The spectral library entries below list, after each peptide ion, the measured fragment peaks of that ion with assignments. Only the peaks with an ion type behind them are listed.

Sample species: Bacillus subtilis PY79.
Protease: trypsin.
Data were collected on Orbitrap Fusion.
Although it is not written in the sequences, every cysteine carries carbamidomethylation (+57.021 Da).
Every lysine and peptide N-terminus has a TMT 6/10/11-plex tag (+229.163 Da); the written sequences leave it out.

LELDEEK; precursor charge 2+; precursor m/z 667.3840
```
'230.171' '100' [intact tag]
'700.410' '46' [b4]
'472.298' '37' [b2]
'376.277' '32' [y1]
'634.363' '29' [y3]
'343.255' '26' [b1]
'315.260' '25' [a1]
'991.516' '18' [y6]
'862.474' '17' [y5]
'829.453' '17' [b5]
'749.390' '16' [y4]
'505.320' '15' [y2]
'958.495' '13' [b6]
'444.303' '11' [a2]
'585.383' '11' [b3]
'801.458' '7' [a5]
'930.500' '6' [a6]
'616.353' '5' [y3-H2O]
'557.388' '5' [a3]
'102.055' '4' [E immonium]
```
ID confidence: 99%